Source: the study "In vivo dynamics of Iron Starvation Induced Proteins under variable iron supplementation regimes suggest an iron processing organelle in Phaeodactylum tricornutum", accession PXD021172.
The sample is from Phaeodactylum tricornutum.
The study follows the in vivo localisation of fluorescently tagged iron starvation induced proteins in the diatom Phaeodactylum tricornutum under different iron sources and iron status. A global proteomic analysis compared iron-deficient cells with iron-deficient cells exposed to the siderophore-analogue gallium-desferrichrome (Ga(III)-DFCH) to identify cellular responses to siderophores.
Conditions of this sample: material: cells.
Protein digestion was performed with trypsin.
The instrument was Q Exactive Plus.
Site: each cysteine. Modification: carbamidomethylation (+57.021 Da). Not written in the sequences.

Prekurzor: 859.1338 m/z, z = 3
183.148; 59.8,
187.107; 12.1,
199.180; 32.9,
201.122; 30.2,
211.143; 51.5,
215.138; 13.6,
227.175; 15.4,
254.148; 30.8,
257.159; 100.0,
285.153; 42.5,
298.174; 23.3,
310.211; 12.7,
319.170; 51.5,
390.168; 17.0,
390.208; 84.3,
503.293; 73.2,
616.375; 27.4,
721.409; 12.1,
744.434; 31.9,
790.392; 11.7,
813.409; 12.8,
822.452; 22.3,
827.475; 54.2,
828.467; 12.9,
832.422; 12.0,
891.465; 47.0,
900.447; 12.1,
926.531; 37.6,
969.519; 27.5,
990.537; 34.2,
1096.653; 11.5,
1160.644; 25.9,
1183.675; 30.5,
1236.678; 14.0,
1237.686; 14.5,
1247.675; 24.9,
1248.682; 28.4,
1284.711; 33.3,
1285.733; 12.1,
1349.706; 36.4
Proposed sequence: GTLM[+15.9949]ELGISPIVTSGLVM[+15.9949]QLLAGSR
Conf.: 90%
Precursor error: +1.3 ppm | Share of listed intensity explained: 50% | Species: Phaeodactylum tricornutum | Stretches of unproven order: G1-T13, G15-L16, G23-R25
Annotation: b3-H2O at 254.148; internal ISP at 298.174; internal PIV at 310.211; y3 at 319.170; internal LM[+15.9949]E at 390.168; y4 at 390.208; y5 at 503.293; y6 at 616.375; y7 at 744.434; b8-H2O at 813.409; y8-CH4SO at 827.475; y8 at 891.465; b9-H2O at 900.447; y9 at 990.537; y11 at 1160.644; y12-CH4SO at 1183.675; y12 at 1247.675; y12 iso1 at 1248.682